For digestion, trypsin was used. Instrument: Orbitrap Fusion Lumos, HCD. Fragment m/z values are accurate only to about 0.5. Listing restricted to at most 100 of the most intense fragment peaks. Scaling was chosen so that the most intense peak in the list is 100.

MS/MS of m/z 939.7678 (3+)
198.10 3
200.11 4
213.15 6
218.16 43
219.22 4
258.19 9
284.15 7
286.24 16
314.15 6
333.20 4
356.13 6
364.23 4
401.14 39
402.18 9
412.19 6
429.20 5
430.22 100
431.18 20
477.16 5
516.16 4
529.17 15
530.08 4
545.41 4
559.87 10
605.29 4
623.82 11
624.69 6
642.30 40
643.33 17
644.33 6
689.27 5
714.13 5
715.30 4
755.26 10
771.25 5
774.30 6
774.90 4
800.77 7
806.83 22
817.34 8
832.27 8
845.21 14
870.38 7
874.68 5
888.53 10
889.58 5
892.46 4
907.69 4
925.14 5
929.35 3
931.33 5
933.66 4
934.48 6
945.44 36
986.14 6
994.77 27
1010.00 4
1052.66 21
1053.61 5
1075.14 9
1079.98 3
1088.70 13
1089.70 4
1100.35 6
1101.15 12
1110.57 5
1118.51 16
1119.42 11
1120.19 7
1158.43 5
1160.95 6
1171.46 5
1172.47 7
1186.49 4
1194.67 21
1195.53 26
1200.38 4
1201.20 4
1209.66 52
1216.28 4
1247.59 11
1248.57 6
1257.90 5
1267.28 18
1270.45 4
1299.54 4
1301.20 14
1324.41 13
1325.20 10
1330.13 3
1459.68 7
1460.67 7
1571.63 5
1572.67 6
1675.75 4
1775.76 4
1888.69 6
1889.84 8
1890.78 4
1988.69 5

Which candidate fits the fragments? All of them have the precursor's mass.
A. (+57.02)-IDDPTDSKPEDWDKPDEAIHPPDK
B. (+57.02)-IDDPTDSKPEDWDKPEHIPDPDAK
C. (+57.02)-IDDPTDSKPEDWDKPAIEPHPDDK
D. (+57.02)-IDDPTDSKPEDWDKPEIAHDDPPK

The answer is B. Tally of matched b and y ions: 15 for A, 24 for B, 17 for C and 16 for D.

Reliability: 85%
Interpreted peaks: y2 218.16; y3 333.20; y4 430.22; y6 642.30; y7 755.26; y8 892.46; y10 1118.51; y10^2 559.87; y11^2 623.82; y18^2 1052.66; y23^2 1324.41; b2 286.24; b3 401.14; b8 929.35; b11 1270.45; b13 1571.63; b18^2 1088.70; b20^2 1194.67; y2-H2O 200.11; y4-H2O 412.19; y19-H2O^2 1101.15; a2 258.19; b3 13C 402.18; y4 13C 431.18; y6 13C 643.33; y10 13C 1119.42; b13 13C 1572.67